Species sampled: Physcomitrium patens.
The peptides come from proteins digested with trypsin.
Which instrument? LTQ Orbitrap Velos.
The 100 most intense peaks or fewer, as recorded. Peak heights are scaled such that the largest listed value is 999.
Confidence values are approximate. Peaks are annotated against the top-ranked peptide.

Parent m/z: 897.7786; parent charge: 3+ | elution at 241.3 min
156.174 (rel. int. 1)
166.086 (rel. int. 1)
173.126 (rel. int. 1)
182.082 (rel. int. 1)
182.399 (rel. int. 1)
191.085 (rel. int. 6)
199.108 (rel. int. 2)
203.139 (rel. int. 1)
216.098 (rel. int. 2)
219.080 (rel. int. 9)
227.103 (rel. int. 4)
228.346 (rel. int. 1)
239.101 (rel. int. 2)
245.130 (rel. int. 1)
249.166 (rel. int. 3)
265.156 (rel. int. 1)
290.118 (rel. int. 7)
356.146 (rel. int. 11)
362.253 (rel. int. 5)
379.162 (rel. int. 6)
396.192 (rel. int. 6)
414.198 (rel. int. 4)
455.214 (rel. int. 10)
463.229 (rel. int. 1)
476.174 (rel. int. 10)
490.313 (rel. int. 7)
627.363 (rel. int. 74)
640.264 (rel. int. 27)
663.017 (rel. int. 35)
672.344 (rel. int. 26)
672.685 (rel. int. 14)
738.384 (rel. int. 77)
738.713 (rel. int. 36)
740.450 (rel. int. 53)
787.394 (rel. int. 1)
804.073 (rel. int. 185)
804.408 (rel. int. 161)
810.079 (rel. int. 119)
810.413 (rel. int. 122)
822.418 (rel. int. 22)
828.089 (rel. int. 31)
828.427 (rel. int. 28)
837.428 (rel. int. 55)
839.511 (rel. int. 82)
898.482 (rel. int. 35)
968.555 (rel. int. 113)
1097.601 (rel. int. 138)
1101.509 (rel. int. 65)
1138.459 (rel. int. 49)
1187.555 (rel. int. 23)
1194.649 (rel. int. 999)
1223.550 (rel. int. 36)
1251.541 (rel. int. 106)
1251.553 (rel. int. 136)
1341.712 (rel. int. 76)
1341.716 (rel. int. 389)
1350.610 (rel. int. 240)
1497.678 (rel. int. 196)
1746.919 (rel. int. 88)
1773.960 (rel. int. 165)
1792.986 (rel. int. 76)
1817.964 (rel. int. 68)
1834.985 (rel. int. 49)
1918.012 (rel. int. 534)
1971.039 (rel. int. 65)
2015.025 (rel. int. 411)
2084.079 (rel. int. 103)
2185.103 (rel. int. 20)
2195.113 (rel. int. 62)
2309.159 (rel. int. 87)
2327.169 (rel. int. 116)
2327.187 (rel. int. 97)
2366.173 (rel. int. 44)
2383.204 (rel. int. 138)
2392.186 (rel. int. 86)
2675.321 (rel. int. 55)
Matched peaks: 203.139 (y2 +AL), 627.363 (y6), 740.450 (y7 +L), 839.511 (y8 +V), 968.555 (y9 +E), 1097.601 (y10 +E), 1194.649 (y11 +P), 1341.716 (y12 +F), 219.080 (b2 +M[Oxidation]A), 290.118 (b3 +A), 1138.459 (b10), 1251.541 (b11 +L), 1350.610 (b12 +V), 1497.678 (b13 +F), 191.085 (a2), 1223.550 (a11), 199.108 (internal-PE-CO), 227.103 (internal-PE), 245.130 (internal-FP), 356.146 (internal-PEE), 455.214 (internal-PEEV)
Best candidate: M[Oxidation]AAQDQPHENLVFPEEVLPRGNAL
Confidence: 80%
Lower-ranked matches: n/a